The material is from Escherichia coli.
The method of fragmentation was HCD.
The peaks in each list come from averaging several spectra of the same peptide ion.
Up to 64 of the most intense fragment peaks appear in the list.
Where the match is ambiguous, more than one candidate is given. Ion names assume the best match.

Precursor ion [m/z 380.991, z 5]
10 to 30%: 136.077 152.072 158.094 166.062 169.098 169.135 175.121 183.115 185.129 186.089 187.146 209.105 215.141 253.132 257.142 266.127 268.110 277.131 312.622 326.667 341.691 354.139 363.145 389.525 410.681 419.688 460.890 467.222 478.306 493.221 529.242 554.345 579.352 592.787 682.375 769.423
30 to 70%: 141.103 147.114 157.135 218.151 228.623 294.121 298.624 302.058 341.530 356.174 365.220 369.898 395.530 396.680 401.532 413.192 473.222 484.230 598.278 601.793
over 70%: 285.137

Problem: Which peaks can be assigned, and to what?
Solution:
147.114,y1 +K
218.151,y2 +A
365.220,y3 +F
183.115,y3^2
478.306,y4 +L
579.352,y5 +T
285.137,b2 +FH
356.174,b3 +A
413.192,b4 +G
484.230,b5 +A
598.278,b6 +N
257.142,a2
266.127,internal HAG
354.139,internal DHT
467.222,internal DHTL

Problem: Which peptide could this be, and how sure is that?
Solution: FHAGANVGCGRDHTLFAK (high)